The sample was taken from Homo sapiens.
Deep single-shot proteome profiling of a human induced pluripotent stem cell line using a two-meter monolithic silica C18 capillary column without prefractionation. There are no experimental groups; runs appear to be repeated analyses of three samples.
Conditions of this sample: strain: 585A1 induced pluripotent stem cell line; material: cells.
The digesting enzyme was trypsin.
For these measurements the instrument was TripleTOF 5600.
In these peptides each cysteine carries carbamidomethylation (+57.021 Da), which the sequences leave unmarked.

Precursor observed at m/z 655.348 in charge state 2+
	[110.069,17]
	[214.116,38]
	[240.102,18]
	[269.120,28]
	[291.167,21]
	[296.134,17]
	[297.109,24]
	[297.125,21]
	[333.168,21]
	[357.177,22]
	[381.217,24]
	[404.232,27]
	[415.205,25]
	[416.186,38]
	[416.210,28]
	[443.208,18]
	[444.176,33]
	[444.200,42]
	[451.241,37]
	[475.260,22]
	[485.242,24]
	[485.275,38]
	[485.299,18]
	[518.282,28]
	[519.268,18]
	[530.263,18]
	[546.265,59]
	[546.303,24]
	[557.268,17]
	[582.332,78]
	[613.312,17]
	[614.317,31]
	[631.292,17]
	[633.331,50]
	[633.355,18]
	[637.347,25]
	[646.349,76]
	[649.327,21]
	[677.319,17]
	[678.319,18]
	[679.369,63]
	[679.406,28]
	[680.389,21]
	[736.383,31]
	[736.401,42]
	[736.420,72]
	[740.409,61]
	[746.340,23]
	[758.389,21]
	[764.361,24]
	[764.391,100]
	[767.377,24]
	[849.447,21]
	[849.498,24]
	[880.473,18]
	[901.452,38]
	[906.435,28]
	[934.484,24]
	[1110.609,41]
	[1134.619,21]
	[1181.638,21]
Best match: QAGGFLGPPPPSGK, probability 99%
Chemical formula: C60H92N16O17 | Protein's organism: Homo sapiens | Precursor neutral mass: 1308.681 Da | Residues the ladder does not order: G3-F5, S12-K14
Explained peaks:
* 240.102 = b3-NH3
* 291.167 = y3
* 296.134 = b4-H2O
* 297.125 = b4-NH3
* 443.208 = b5-H2O
* 485.275 = y5
* 518.282 = y11-H2O^2
* 557.268 = b6-NH3
* 582.332 = y6
* 613.312 = b7-H2O
* 646.349 = precursor-H2O^2
* 679.369 = y7
* 736.401 = y8
* 849.498 = y9
* 1110.609 = y12
* 1181.638 = y13